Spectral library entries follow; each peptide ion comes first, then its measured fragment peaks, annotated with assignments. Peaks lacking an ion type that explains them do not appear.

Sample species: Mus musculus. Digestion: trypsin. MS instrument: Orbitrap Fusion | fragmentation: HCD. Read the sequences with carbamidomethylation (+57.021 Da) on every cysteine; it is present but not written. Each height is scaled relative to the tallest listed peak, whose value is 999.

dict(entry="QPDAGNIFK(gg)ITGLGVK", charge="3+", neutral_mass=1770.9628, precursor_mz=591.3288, moz=np.array([120.081, 129.102, 147.113, 209.092, 246.180, 303.202, 324.118, 329.180, 358.134, 390.212, 395.154, 416.286, 452.179, 465.293, 473.308, 538.827, 565.237, 566.225, 574.356, 669.427, 678.320, 679.306, 687.440, 825.390, 929.578, 1067.530, 1076.645]), height=np.array([324, 107, 133, 267, 58, 179, 272, 81, 69, 60, 165, 65, 106, 172, 370, 172, 411, 312, 942, 61, 416, 599, 999, 301, 488, 63, 306]), ann=["imm F", "y1-H2O", "y1", "b2-NH3", "y2", "y3", "b3-NH3", "int(TGLG)", "int(DAGN)", "int(FK(gg))", "b4-NH3", "y4", "b5-NH3", "y8(2+)", "y5", "y9(2+)", "b6-H2O", "b6-NH3", "y6", "y7-H2O", "b7-H2O", "b7-NH3", "y7", "b8-H2O", "y8", "b9-H2O", "y9"])
Posterior probability: 99%

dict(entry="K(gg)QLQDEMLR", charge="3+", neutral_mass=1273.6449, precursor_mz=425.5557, moz=np.array([158.092, 175.119, 177.593, 245.076, 271.176, 288.202, 354.177, 371.203, 419.246, 484.288, 530.275, 548.286, 663.314, 774.344, 791.372, 904.460]), height=np.array([109, 609, 108, 182, 198, 423, 240, 445, 690, 452, 326, 609, 999, 493, 311, 114]), ann=["y1-NH3", "y1", "b2-NH3(2+)", "int(DE)", "y2-NH3", "y2", "b2-NH3", "b2", "y3", "b3", "y4-H2O", "y4", "y5", "y6-NH3", "y6", "y7"])
Posterior probability: 99%

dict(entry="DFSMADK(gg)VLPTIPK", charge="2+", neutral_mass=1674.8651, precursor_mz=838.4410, moz=np.array([120.080, 129.102, 147.112, 226.154, 235.108, 244.166, 263.103, 332.125, 350.135, 357.255, 455.294, 555.349, 668.436, 767.501, 1124.663, 1195.703]), height=np.array([72, 101, 127, 133, 308, 999, 278, 272, 292, 79, 74, 443, 134, 93, 226, 216]), ann=["imm F", "y1-H2O", "y1", "y2-H2O", "a2", "y2", "b2", "b3-H2O", "b3", "y3", "int(K(gg)VL)", "y5", "y6", "y7", "y9", "y10"])
Posterior probability: 99%

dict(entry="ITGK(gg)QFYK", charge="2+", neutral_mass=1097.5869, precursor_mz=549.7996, moz=np.array([120.080, 129.102, 147.113, 187.144, 215.139, 827.429, 884.459, 985.513]), height=np.array([230, 345, 327, 336, 191, 338, 845, 999]), ann=["imm F", "y1-H2O", "y1", "a2", "b2", "y5", "y6", "y7"])
Posterior probability: 98%